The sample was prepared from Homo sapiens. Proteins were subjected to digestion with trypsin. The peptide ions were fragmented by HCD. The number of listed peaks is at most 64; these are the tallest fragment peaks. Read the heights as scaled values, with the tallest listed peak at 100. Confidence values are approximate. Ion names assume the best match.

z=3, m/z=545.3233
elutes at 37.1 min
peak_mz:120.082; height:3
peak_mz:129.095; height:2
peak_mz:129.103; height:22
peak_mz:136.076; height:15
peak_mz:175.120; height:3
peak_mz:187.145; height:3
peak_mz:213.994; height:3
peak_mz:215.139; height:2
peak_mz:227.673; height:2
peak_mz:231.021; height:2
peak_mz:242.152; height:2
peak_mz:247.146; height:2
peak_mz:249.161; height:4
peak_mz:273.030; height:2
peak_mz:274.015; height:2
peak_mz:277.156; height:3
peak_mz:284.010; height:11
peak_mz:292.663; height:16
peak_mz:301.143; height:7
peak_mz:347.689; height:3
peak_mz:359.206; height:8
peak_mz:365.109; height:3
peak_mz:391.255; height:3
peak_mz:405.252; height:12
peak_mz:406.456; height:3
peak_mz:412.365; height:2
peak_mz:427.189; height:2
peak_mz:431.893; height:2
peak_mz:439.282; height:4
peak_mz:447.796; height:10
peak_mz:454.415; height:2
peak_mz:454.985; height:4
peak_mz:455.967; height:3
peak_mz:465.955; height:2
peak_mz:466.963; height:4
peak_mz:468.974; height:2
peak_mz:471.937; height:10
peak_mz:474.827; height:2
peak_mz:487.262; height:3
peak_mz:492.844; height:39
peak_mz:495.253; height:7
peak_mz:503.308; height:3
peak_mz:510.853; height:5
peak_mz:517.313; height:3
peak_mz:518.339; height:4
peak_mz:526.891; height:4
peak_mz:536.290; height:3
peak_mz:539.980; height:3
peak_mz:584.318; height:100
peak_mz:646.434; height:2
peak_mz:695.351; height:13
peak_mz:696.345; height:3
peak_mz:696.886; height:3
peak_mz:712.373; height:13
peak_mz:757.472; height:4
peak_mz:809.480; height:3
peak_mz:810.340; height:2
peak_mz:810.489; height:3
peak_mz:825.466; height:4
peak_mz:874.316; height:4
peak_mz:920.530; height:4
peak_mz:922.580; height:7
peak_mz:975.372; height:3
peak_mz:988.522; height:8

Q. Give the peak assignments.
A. y1 at 175.120; y3 at 359.206; y4 at 487.262; y5 at 584.318; y5 2+ at 292.663; y6 at 712.373; y7 at 825.466; y8 at 988.522; y11 2+ at 696.886; b3 at 405.252; b5 at 646.434; b6 at 809.480; b7 at 922.580; y6-NH3 at 695.351; y6-H2O 2+ at 347.689; b8-NH3 2+ at 517.313; internal IQ at 242.152; internal LY-CO at 249.161; internal LY at 277.156; internal LYKI at 518.339; Y immonium at 136.076; b6 isotope at 810.489

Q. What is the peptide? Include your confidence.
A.
#1 KLYKIYIQPQSPR (99%)

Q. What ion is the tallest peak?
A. The signal at m/z 584.318 corresponds to y5, namely the last 5 residues (PQSPR), charge 1+.

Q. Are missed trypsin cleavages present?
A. The peptide has 2, after K1 and K4.